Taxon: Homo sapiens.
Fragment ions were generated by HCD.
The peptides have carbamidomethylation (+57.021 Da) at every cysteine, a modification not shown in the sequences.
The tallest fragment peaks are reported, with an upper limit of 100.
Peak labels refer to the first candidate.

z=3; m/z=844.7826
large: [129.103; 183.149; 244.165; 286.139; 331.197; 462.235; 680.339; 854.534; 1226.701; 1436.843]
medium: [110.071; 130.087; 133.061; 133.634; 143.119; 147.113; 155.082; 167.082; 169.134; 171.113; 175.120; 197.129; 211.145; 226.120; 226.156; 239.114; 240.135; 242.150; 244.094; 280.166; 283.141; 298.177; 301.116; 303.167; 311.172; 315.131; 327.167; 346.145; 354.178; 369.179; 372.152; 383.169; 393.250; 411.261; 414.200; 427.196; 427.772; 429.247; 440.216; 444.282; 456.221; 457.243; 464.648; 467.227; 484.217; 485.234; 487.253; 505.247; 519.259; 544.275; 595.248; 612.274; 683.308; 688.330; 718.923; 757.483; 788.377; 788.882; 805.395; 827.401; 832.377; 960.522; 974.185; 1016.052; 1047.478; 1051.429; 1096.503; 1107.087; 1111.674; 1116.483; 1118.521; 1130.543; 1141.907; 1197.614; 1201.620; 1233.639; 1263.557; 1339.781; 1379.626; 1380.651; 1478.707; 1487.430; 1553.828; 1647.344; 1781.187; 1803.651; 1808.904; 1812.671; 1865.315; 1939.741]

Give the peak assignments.
| m/z | ion |
|---|---|
| 147.113 | y1 |
| 244.165 | y2 |
| 331.197 | y3 |
| 444.282 | y4 |
| 757.483 | y7 |
| 854.534 | y8 |
| 427.772 | y8(2+) |
| 1111.674 | y11 |
| 1226.701 | y12 |
| 1339.781 | y13 |
| 1436.843 | y14 |
| 718.923 | y14(2+) |
| 960.522 | y19(2+) |
| 171.113 | b2 |
| 286.139 | b3 |
| 414.200 | b4 |
| 485.234 | b5 |
| 1096.503 | b11 |
| 1478.707 | b15 |
| 129.103 | y1-H2O |
| 130.087 | y1-NH3 |
| 226.156 | y2-H2O |
| 1016.052 | y20-NH3(2+) |
| 1201.620 | y24-NH3(2+) |
| 467.227 | b5-H2O |
| 143.119 | a2 |
| 457.243 | a5 |
| 280.166 | internal SLP-H2O |
| 298.177 | internal SLP |
| 301.116 | internal GDQ |
| 315.131 | internal DQA |
| 372.152 | internal GDQA |
| 383.169 | internal GSTH |
| 411.261 | internal LPSL |
| 427.196 | internal STHT |
| 110.071 | immonium H |

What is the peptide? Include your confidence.
LGDQAQGSTHTPIN[+0.9840]GSLPSLLLSPK (high)

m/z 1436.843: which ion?
Assignment for m/z 1436.843: y14, i.e. the last 14 residues (PINGSLPSLLLSPK), charge 1+.